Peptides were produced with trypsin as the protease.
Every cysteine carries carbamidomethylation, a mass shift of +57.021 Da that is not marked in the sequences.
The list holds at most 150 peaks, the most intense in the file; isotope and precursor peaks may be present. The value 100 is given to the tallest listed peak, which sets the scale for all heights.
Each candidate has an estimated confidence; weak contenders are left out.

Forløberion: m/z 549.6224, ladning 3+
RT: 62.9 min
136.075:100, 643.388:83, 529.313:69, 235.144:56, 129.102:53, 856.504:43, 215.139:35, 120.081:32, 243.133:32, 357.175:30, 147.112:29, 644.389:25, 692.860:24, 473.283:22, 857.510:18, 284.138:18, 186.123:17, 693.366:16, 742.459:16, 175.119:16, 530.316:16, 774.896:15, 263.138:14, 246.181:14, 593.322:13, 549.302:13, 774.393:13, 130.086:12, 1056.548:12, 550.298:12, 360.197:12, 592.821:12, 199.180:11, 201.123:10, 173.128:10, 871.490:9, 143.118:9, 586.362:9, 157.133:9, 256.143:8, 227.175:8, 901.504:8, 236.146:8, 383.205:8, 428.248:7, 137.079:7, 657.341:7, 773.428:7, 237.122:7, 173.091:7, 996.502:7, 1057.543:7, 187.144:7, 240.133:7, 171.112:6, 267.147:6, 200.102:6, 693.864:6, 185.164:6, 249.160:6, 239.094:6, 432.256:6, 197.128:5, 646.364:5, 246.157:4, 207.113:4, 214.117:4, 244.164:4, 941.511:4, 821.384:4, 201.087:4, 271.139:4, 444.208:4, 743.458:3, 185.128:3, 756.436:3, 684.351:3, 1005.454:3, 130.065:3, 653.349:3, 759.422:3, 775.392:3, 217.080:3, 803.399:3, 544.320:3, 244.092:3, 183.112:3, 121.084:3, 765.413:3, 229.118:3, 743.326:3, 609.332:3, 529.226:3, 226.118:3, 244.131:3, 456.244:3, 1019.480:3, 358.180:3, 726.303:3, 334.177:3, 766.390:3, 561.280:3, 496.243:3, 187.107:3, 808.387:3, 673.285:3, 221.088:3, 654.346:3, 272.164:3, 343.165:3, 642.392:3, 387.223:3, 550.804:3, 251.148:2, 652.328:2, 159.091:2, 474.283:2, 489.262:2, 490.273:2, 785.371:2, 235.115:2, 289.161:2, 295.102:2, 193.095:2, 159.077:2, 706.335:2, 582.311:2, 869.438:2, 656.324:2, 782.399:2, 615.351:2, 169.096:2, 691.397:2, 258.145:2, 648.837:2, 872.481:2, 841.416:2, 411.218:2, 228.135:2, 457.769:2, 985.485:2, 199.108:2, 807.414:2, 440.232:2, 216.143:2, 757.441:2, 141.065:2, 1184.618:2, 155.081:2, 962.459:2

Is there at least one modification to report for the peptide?
No reportable modification.

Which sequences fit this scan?
1) VYAEKDANNIPWVK: 0.99

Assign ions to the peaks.
y1-H2O+ 129.102
y1-NH3+ 130.086
Imm-Y 136.075
Imm-Y isotope 137.079
y1+ 147.112
Imm-W 159.091
a2+ 235.144
a2+ isotope 236.146
y2+ 246.181
b2+ 263.138
b3+ 334.177
int(PWV) 383.205
y3+ 432.256
int(AEKD) 444.208
y4+ 529.313
y4+ isotope 530.316
y10++ 592.821
y10++ isotope 593.322
y5+ 642.392
y11-NH3++ 648.837
y11++ 657.341
y12-NH3++ 684.351
y12++ 692.860
y12++ isotope 693.366
y12++ 2nd isotope 693.864
b6+ 706.335
y6+ 756.436
y6+ isotope 757.441
y13++ 774.393
y13++ isotope 774.896
y13++ 2nd isotope 775.392
y8+ 941.511
b9+ 1005.454
y9+ 1056.548
y9+ isotope 1057.543
y10+ 1184.618

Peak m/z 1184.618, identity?
m/z 1184.618 represents y10+, namely the last 10 residues (KDANNIPWVK), charge 1+.

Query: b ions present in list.
b2, b3, b6 and b9.